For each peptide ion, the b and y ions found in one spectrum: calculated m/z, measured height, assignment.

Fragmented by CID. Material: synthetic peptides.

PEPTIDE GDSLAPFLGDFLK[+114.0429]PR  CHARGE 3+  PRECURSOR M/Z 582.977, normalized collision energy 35
173.056: 1 [b2]
260.088: 2 [b3]
272.172: 10 [y2]
314.200: 1 [y4^2]
373.172: 3 [b4]
387.735: 3 [y5^2]
444.209: 12 [b5]
445.248: 3 [y6^2]
473.759: 3 [y7^2]
514.310: 9 [y3]
530.301: 2 [y8^2]
603.835: 1 [y9^2]
627.394: 3 [y4]
652.362: 100 [y10^2]
688.330: 90 [b7]
738.380: 1 [b13^2]
744.422: 8 [y12^2]
774.462: 1 [y5]
787.938: 13 [y13^2]

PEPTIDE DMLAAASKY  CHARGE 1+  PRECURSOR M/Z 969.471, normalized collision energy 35
310.176: 9 [y2]
360.159: 19 [b3]
397.208: 35 [y3]
431.196: 26 [b4]
468.245: 32 [y4]
502.233: 64 [b5]
539.282: 37 [y5]
573.270: 100 [b6]
610.320: 26 [y6]
660.302: 94 [b7]
723.404: 17 [y7]
788.397: 39 [b8]
854.444: 57 [y8]

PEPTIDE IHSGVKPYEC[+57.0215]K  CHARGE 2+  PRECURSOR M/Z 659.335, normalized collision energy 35
251.150: 37 [b2]
307.143: 21 [y2]
338.182: 8 [b3]
395.204: 2 [b4]
436.186: 2 [y3]
494.272: 20 [b5]
534.263: 10 [y9^2]
586.282: 18 [b10^2]
599.249: 2 [y4]
602.793: 38 [y10^2]
622.367: 14 [b6]
696.302: 32 [y5]
824.397: 22 [y6]
882.483: 5 [b8]
923.466: 4 [y7]
980.487: 32 [y8]
1011.526: 39 [b9]
1067.519: 100 [y9]
1171.556: 7 [b10]